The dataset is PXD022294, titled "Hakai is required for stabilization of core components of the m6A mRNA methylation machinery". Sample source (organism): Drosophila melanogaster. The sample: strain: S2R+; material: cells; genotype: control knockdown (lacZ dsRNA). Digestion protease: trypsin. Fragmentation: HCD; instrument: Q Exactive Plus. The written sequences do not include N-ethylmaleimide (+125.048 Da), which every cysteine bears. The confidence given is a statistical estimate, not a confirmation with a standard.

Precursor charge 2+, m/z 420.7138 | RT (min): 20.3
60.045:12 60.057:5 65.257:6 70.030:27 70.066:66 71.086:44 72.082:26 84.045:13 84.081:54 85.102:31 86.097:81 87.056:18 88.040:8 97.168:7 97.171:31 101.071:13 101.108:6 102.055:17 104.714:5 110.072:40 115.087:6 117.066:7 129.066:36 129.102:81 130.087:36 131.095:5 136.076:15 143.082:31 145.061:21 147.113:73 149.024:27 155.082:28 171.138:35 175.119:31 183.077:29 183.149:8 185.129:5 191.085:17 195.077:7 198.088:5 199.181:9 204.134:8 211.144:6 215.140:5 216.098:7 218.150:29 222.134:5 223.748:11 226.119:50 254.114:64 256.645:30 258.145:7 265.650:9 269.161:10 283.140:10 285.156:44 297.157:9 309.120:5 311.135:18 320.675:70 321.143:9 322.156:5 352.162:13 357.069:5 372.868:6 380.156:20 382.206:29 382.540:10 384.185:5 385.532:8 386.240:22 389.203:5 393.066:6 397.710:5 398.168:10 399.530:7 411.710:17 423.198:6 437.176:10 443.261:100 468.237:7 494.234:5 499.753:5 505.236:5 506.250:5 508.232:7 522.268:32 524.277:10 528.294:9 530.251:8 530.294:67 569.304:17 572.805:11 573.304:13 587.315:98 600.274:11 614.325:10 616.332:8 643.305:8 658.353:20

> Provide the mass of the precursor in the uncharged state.
The m/z less the proton mass (1.00728), all multiplied by 2, is 839.413 Da.

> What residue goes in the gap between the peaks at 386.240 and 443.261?
The spacing comes out at 57.021. That corresponds to glycine (G), residue mass 57.021.

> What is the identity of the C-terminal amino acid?
Lysine (K).

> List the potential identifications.
[-17.0265]-QAAGSGPAAK
Probability correct: 99%

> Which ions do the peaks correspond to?
y1 at 147.113 | y2 at 218.150 | y4 at 386.240 | y5 at 443.261 | y5^2 at 222.134 | y6 at 530.294 | y6^2 at 265.650 | y7 at 587.315 | y8 at 658.353 | b2 at 183.077 | b3 at 254.114 | b4 at 311.135 | b5 at 398.168 | y1-18 at 129.102 | y1-17 at 130.087 | y6-18^2 at 256.645 | y7-18 at 569.304 | y7-18^2 at 285.156 | y8-18^2 at 320.675 | b5-18 at 380.156 | b6-18 at 437.176 | a1 at 84.045 | a2 at 155.082 | a3 at 226.119 | a4 at 283.140 | precursor-18^2 at 411.710 | internal AA-28 at 115.087 | internal GS-28 at 117.066 | internal AG at 129.066 | internal AA at 143.082 | internal GS at 145.061 | internal AGS-18 at 198.088 | internal AGS at 216.098 | internal GPAA at 297.157 | Imm-S at 60.045 | Imm-P at 70.066 | Imm-K-17 at 84.081 | Imm-Q at 101.071 | Imm-K at 101.108

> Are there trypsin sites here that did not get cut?
Zero missed sites.

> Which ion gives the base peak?
m/z 443.261 = y5; the last 5 residues (GPAAK), charge 1+.

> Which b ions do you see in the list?
b2, b3, b4 and b5.

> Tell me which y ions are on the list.
y1, y2, y4, y5, y6, y7 and y8.